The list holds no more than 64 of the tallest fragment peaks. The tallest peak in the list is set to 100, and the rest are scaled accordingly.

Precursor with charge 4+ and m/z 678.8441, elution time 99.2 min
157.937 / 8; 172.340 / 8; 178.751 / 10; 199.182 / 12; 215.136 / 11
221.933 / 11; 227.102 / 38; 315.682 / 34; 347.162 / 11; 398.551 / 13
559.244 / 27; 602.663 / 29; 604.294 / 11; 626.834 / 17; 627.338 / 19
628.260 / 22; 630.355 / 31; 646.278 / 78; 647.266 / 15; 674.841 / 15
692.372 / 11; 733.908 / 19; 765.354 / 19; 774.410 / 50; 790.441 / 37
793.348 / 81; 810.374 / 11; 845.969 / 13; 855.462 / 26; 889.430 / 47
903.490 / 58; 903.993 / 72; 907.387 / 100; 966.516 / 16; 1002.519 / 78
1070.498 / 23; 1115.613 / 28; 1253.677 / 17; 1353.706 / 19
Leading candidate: ERDSASFNPELLTHILDGSPEKTR
How sure: high, 99%
Alternatives: none close
Chemical formula: C116H186N34O41 | Calculated monoisotopic mass: 2711.3515 Da | Bonds covered: 13 of 23 | From protein: Peroxisomal acyl-coenzyme A oxidase 1 (ACOX1, Q15067) | Location: 8-31 | Stretches of unproven order: E1-A5, P9-E10, G18-S19, P20-R24
Peak annotations: 630.355 y5, 315.682 y5(2+), 774.410 y7, 889.430 y8, 1002.519 y9, 1115.613 y10, 626.834 y11(2+), 1353.706 y12, 733.908 y13(2+), 790.441 y14(2+), 903.490 y16(2+), 602.663 y16(3+), 559.244 b5, 646.278 b6, 793.348 b7, 907.387 b8, 628.260 b6-H2O, 765.354 a7, 227.102 PE internal, 627.338 y11(2+) M+1, 903.993 y16(2+) M+1

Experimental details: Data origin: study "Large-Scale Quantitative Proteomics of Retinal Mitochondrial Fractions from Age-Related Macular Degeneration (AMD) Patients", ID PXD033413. The specimen is from Homo sapiens. Recorded for this sample: material: retinal pigment epithelium, organelle-enriched fraction; clinical group: no AMD (Minnesota Grading System stage 1). Digest: trypsin. Data were collected on Orbitrap Fusion Lumos.